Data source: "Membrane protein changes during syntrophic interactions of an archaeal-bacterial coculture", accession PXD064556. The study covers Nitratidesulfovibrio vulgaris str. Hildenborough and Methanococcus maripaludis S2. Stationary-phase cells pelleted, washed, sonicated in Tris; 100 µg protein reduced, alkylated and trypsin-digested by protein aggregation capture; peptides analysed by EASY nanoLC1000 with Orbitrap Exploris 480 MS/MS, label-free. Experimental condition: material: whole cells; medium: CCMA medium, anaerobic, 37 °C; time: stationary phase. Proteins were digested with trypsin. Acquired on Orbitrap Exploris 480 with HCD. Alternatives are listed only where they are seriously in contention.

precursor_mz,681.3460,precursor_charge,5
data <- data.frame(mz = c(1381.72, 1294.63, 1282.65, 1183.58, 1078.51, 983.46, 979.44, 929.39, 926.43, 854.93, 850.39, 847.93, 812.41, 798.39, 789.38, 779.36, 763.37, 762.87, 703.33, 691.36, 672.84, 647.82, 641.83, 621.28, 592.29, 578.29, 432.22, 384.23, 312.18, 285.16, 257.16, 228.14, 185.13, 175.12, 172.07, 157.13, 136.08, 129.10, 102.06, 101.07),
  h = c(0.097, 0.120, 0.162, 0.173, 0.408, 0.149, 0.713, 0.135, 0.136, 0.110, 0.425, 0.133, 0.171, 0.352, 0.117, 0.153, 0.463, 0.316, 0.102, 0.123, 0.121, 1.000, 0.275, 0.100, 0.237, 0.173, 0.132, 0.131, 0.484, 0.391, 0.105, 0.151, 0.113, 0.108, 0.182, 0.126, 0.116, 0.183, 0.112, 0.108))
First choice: AGVNAEERADGLVVQGGALATEPGTLFSAHGDHR (0.90)
Formula: C144H228N46O50
Theoretical neutral mass: 3401.6712 Da
Explained intensity: 70%
Bonds covered: 14 of 33
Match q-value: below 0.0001
Residues whose order the peaks leave open: A1-V3, N4-L12, Q15-G17, T21-E22, P23-L26, S28-A29, H30-D32
Fragment ions:
mz,ion
101.07,a2
102.06,imm(E)
157.13,int. AL-CO
175.12,y1
185.13,int. AL
228.14,b3
285.16,int. VNA
312.18,y2
384.23,int. VVQG
432.22,y12³⁺
592.29,b12²⁺
621.28,y5
641.83,b13²⁺
647.82,y12²⁺
691.36,b14²⁺
703.33,y13-H2O²⁺
762.87,y14²⁺
763.37,y14²⁺ iso1
779.36,y7
789.38,y15-H2O²⁺
798.39,y15²⁺
812.41,b17²⁺
847.93,b18²⁺
854.93,y16²⁺
926.43,y8
1183.58,b12
1282.65,b13
1294.63,y12
1381.72,b14